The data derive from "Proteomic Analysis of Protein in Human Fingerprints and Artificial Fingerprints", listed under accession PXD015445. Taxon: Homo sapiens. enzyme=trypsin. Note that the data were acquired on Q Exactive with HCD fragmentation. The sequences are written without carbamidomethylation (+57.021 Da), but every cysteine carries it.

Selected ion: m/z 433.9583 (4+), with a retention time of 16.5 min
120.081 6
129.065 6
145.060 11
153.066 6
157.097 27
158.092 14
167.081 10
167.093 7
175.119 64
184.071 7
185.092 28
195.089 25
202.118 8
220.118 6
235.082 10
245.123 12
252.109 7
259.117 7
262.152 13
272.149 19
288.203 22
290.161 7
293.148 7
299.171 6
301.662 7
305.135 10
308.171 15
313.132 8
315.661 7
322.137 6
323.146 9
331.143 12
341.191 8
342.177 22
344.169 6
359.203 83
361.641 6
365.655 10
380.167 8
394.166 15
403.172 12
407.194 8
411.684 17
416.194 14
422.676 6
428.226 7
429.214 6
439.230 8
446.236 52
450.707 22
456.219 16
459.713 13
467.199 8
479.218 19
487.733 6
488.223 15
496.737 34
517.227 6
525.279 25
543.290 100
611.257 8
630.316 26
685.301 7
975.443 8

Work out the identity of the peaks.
{"543.29": "y5", "359.20": "y3", "175.12": "y1", "446.24": "y4", "185.09": "SP internal", "157.10": "SP-CO internal", "630.32": "b6", "525.28": "y5-H2O", "195.09": "GH internal", "450.71": "b10-H2O^2", "342.18": "y3-NH3", "479.22": "b11-H2O^2", "272.15": "y5^2", "308.17": "b3", "488.22": "b11^2", "158.09": "y1-NH3", "416.19": "b9^2", "262.15": "y2", "459.71": "b10^2", "245.12": "y2-NH3", "145.06": "GS internal", "167.08": "SP-H2O internal", "323.15": "HGQ internal", "380.17": "GHGQ internal", "975.44": "b11", "407.19": "b9-H2O^2", "341.19": "y3-H2O", "290.16": "b3-H2O", "428.23": "y4-H2O", "167.09": "GH-CO internal", "252.11": "GHG internal", "315.66": "b6^2", "344.17": "b7^2", "429.21": "y4-NH3"}

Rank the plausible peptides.
#1 LGHGQHGSGSGQSPSPSR | 0.99

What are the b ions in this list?
b3, b6, b7, b9, b10 and b11.

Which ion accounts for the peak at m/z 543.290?
The ion y5 accounts for m/z 543.290: the last 5 residues (PSPSR), charge 1+.

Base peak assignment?
Identity of m/z 543.290: y5 - the last 5 residues (PSPSR), charge 1+.